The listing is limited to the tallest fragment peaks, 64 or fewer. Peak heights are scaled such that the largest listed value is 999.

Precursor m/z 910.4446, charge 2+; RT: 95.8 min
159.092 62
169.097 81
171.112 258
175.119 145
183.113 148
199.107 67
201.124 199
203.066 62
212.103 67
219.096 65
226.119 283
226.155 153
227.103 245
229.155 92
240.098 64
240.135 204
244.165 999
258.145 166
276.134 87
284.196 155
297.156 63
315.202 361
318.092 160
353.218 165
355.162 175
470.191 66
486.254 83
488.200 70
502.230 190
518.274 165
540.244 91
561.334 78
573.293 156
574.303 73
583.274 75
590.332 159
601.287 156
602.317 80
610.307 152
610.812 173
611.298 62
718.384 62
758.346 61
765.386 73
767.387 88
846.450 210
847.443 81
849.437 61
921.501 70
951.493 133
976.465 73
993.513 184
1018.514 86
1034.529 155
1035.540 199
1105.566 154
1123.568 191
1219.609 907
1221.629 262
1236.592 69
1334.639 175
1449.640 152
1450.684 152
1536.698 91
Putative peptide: LGLSDDPEFQQQFAPK
How sure: secure
Modified residues: none
Precursor mass error: -2.3 ppm
Explained intensity: 62%
Bonds covered: 10 of 15
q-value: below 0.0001
Protein's organism: Ruegeria pomeroyi
Residues whose order the peaks leave open: L1-G2, S4-D5, P7-E8, Q12-F13, P15-K16
Explained peaks: 244.165 is y2; 315.202 is y3; 590.332 is y5; 718.384 is y6; 846.450 is y7; 993.513 is y8; 1219.609 is y10; 610.307 is y10^2+; 1334.639 is y11; 1536.698 is y13; 171.112 is b2; 284.196 is b3; 486.254 is b5; 601.287 is b6; 226.155 is y2-H2O; 353.218 is b4-H2O; 583.274 is b6-H2O; 169.097 is internal AP; 183.113 is internal LS-H2O; 199.107 is internal PE-CO; 201.124 is internal LS; 203.066 is internal SD; 227.103 is internal PE; 240.135 is internal GLS-H2O; 258.145 is internal GLS; 276.134 is internal FQ; 318.092 is internal SDD; 502.230 is internal PEFQ; 758.346 is internal PEFQQQ; 610.812 is y10^2+ iso1

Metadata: Organisms in this study: Alteromonas macleodii and Ruegeria pomeroyi DSS-3. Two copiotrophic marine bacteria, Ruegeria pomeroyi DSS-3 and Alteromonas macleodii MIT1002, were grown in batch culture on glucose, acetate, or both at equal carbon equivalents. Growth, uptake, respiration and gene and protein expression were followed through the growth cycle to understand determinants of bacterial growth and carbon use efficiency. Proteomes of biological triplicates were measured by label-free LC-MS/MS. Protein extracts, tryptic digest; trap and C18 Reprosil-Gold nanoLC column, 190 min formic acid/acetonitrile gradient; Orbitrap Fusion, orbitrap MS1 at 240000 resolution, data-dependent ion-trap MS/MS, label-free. Recorded for this sample: strain: DSS-3; material: cells; medium: acetate. The enzyme used for digestion was trypsin. Spectra were acquired on Orbitrap Fusion.